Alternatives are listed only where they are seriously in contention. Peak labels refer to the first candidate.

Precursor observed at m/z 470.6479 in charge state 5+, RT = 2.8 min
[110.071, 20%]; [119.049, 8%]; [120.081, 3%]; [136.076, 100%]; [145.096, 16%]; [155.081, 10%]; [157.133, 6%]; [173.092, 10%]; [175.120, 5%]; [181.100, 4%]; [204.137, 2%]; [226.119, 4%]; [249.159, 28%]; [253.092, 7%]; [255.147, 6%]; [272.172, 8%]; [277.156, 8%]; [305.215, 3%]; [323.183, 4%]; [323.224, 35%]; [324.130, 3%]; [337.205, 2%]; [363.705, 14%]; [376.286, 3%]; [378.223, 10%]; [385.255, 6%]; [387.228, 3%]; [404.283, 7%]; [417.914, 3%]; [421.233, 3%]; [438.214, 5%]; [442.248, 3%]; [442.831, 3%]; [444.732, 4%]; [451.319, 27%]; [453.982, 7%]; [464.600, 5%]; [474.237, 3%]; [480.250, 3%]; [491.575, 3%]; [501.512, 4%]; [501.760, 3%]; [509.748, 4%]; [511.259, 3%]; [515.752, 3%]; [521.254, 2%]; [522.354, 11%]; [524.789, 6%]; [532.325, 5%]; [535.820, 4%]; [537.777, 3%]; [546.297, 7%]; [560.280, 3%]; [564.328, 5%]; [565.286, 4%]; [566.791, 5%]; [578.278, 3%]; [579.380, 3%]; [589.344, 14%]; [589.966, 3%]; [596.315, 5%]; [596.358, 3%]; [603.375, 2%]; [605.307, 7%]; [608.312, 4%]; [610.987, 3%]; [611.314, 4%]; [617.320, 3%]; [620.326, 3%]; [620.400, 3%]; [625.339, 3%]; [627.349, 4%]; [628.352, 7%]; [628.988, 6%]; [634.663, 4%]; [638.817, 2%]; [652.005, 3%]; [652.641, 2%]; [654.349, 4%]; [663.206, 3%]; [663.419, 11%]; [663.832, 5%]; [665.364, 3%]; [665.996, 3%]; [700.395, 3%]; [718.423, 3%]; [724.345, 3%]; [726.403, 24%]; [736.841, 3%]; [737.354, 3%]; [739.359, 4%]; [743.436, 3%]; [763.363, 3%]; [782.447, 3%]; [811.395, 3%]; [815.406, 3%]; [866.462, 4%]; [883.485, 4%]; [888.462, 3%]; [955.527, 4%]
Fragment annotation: 175.120 [y1 +R], 272.172 [y2 +P], 385.255 [y3 +L], 532.325 [y4 +F], 589.344 [y5 +G], 726.403 [y6 +H], 363.705 [y6++], 883.485 [y7 +R[Deamidated]], 442.248 [y7++], 546.297 [y9++ +HA], 763.363 [y13++], 255.147 [y2-NH3], 866.462 [y7-NH3], 537.777 [y9-NH3++], 324.130 [internal-DHA], 110.071 [immonium H], 120.081 [immonium F], 136.076 [immonium Y], 305.215 [whole tag]
Likeliest peptide: [TMTpro]-YLATASTMDHAR[Deamidated]HGFLPR
Probability: 0.90
Also possible: none
PTMs: a TMTpro tag on the N-terminus and citrullination on R12
Elemental formula: C98[13C]7H162N28[15N]2O29S
Precursor error: +0.5 ppm
Matched intensity: 35%
Bonds covered: 9 of 17
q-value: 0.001
From protein: Myelin basic protein (MBP, P02686)
Organism: Homo sapiens
Precursor neutral mass: 2348.203 Da

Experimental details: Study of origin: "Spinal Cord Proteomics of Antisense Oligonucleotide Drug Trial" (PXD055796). Source species: Homo sapiens. Sample conditions: run type: fraction series; material: spinal cord tissue; extract: high-pH reversed-phase peptide fraction; fraction: 05. Digestion of the proteins employed trypsin. Instrument: Orbitrap Astral (fragmentation by HCD).